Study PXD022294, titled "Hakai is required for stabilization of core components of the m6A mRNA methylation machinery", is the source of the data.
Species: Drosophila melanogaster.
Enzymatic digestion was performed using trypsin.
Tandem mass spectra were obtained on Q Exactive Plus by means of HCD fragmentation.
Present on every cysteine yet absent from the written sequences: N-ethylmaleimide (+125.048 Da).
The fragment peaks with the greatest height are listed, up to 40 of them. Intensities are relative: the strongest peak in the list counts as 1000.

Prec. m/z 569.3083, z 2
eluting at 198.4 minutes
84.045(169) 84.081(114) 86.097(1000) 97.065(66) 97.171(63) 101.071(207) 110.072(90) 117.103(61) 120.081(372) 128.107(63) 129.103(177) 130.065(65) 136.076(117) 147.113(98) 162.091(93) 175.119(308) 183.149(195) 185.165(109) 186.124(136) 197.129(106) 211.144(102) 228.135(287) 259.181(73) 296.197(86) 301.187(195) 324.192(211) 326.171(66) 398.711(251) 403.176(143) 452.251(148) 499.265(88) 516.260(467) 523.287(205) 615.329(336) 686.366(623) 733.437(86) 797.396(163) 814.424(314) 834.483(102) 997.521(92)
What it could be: {"(pyro)-QIVQAVLCR": 0.99}
Formula: C50H84N14O14S | Share of listed intensity explained: 62% | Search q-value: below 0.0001 | Protein match: Chromosome transmission fidelity 4 (Ctf4, Q494K2) | Location: 640-648 | Order not fixed by the main ion series: Q1-V3
Assigned peaks: 84.045 is a1 | 86.097 is imm. L/I | 101.071 is imm. Q | 175.119 is y1 | 197.129 is a2 | 228.135 is int. VQ | 296.197 is a3 | 324.192 is b3 | 403.176 is y2 | 452.251 is b4 | 516.260 is y3 | 523.287 is b5 | 615.329 is y4 | 686.366 is y5 | 797.396 is y6-NH3 | 814.424 is y6